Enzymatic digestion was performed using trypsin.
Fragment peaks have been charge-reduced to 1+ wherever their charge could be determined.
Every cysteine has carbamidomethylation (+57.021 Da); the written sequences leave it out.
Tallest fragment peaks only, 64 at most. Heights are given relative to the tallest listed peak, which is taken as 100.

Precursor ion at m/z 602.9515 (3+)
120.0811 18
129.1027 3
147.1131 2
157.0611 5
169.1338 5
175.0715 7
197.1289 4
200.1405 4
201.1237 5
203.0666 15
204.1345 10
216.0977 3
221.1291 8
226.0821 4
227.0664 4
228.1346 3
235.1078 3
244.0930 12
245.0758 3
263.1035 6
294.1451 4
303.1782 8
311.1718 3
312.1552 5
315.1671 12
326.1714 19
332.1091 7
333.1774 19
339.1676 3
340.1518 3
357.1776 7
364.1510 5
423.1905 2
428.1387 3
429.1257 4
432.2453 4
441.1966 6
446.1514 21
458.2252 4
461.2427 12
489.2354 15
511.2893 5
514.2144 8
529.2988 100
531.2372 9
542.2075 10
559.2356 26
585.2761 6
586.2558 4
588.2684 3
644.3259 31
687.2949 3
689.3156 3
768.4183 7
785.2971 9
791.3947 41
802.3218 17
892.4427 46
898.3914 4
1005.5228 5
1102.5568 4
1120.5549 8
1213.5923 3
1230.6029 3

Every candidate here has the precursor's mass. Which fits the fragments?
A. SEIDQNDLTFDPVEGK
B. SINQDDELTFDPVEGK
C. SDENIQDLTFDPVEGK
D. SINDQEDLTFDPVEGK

C = SDENIQDLTFDPVEGK. b and y ions with a match: 12 for A, 12 for B, 16 for C and 14 for D.

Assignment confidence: 99%
Matched peaks: F immonium = 120.0811, y1-H2O = 129.1027, y1 = 147.1131, internal-PV-CO = 169.1338, a2 = 175.0715, internal-PV = 197.1289, internal-NI-CO = 200.1405, b2 = 203.0666, y2 = 204.1345, internal-EN-CO = 216.0977, internal-EN-H2O = 226.0821, internal-DE-H2O = 227.0664, internal-NI = 228.1346, internal-FD-CO = 235.1078, internal-EN = 244.0930, internal-DE = 245.0758, internal-FD = 263.1035, internal-DPV = 312.1552, y3-H2O = 315.1671, internal-PVE = 326.1714, b3 = 332.1091, y3 = 333.1774, internal-ENI-H2O = 339.1676, internal-ENI = 357.1776, internal-TFD = 364.1510, b4-H2O = 428.1387, b4-NH3 = 429.1257, y4 = 432.2453, internal-DPVE = 441.1966, b4 = 446.1514, internal-QDLT = 458.2252, y5-H2O = 511.2893, y5 = 529.2988, b5-NH3 = 542.2075, b5 = 559.2356, y6 = 644.3259, b6 = 687.2949, b7-NH3 = 785.2971, y7 = 791.3947, b7 = 802.3218, y8 = 892.4427, y9 = 1005.5228, y10 = 1120.5549, y11-H2O = 1230.6029